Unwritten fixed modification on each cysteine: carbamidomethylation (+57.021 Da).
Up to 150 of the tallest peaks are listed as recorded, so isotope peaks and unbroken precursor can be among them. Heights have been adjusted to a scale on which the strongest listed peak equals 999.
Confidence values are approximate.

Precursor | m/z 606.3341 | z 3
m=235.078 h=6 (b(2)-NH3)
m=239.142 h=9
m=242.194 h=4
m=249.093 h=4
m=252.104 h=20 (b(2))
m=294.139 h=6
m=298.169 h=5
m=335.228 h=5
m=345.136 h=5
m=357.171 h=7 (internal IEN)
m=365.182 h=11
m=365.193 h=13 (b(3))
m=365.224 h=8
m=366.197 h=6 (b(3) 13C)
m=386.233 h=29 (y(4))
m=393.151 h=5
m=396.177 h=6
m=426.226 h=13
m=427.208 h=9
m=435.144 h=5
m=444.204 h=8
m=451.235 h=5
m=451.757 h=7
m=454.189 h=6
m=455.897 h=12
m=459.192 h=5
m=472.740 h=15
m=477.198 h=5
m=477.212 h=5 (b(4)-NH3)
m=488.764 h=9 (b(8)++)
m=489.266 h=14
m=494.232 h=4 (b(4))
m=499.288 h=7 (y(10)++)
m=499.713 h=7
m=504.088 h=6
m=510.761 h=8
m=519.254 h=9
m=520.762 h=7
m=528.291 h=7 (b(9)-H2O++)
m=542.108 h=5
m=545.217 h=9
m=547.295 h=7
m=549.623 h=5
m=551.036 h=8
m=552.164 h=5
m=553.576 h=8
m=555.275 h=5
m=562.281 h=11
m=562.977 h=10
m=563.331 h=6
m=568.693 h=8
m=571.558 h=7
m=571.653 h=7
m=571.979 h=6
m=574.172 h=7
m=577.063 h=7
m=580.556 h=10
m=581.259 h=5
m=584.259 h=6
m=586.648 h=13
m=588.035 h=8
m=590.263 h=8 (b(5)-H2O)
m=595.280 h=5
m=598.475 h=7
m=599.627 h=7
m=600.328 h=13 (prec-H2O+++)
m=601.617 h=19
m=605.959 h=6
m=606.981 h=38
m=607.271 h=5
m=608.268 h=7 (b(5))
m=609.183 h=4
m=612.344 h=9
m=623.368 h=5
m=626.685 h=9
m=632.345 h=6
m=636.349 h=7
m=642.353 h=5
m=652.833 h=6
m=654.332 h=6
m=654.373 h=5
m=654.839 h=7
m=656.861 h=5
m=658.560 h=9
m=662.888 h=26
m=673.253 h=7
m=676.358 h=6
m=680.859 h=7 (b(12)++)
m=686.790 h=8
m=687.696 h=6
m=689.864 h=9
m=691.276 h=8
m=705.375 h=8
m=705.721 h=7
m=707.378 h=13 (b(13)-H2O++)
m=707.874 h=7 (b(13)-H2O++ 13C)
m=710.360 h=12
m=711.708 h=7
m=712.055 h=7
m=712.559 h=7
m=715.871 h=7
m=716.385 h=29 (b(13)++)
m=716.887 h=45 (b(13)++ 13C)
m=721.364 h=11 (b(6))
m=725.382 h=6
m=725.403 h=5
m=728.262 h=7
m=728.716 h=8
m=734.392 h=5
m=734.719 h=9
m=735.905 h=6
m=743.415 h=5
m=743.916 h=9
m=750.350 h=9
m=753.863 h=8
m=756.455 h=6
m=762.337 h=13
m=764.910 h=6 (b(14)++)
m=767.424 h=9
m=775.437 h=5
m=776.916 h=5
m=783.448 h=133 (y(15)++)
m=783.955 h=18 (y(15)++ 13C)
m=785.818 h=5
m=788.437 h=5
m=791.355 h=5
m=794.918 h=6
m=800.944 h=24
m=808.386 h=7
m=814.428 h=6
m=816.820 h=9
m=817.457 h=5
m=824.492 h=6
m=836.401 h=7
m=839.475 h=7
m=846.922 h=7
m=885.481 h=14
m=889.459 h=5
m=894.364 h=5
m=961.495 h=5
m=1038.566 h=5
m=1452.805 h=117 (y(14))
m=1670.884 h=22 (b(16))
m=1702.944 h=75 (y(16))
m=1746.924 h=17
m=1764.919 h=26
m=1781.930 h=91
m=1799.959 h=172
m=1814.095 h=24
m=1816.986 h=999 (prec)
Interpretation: NHIENIVRPISSAPAAK - fairly high
Formula: C79H133N25O24 | Explained intensity: 57% | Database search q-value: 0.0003 | Precursor neutral mass: 1815.980 Da | Termini: one end was not made by the enzyme

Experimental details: The proteins underwent trypsin digestion.